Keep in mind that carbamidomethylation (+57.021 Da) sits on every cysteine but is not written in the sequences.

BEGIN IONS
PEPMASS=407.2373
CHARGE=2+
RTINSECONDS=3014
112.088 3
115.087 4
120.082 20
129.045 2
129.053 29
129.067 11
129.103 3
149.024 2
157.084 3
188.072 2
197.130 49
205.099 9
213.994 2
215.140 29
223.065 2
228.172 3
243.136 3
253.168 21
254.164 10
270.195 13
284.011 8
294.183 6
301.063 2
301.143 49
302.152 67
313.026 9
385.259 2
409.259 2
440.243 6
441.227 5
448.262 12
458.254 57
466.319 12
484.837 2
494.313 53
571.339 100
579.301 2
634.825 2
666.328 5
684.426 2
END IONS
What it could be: {"EILRPW": 0.65, "ELIRPW": 0.30}
Measured neutral mass: 812.460 Da
Identified fragments (top candidate): 112.088 R-NH3 immonium, 205.099 y1, 215.140 a2, 243.136 b2, 254.164 internal RP, 270.195 internal LR, 302.152 y2, 440.243 y3-H2O, 441.227 y3-NH3, 458.254 y3, 494.313 b4-H2O, 571.339 y4, 684.426 y5

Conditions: The sample material stems from Homo sapiens. The method of fragmentation was HCD.